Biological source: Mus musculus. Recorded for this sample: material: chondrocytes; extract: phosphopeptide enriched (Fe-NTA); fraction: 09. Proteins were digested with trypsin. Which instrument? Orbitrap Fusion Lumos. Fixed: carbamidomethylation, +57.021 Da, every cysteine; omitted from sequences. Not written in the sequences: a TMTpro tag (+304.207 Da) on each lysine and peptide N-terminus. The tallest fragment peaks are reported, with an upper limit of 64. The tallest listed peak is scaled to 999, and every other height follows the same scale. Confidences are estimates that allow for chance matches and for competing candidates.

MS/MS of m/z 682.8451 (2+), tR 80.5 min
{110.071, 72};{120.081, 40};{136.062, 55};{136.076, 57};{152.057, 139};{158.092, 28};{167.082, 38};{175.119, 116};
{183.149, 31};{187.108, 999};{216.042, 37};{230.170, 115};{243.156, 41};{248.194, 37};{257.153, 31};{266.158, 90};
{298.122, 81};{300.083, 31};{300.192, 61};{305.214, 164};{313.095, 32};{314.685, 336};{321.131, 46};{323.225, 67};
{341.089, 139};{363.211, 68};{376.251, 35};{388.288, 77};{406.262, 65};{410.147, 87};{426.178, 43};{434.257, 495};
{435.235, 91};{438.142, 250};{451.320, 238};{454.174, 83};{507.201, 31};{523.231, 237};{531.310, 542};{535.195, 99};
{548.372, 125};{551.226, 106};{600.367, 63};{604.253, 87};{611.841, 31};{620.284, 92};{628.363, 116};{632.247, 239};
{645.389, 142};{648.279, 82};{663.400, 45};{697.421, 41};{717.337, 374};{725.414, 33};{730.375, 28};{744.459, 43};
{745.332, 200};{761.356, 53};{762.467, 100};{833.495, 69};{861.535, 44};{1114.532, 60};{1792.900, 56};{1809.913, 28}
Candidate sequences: {"EPPPPY(+79.97)LPA": 0.99}
Mods: phosphorylation on Y6
Formula: C56[13C]7H95N10[15N]2O19P
Intensity explained: 49%
Backbone bonds with an ion: 6 of 8
Observed mass: 1363.676 Da
Peak assignments:
| m/z | ion |
|---|---|
| 187.11 | y2+ +PA |
| 300.19 | y3+ +L |
| 434.26 | b1+ +E |
| 531.31 | b2+ +P |
| 628.36 | b3+ +P |
| 725.41 | b4+ +P |
| 406.26 | a1+ |
| 600.37 | a3+ |
| 697.42 | a4+ |
| 438.14 | internal PPY(+79.97) |
| 454.17 | internal PY(+79.97)L |
| 535.20 | internal PPPY(+79.97) |
| 551.23 | internal PPY(+79.97)L |
| 632.25 | internal PPPPY(+79.97) |
| 648.28 | internal PPPY(+79.97)L |
| 745.33 | internal PPPPY(+79.97)L |
| 136.08 | imm. Y |
| 216.04 | imm. Y(ph) |
| 305.21 | intact tag |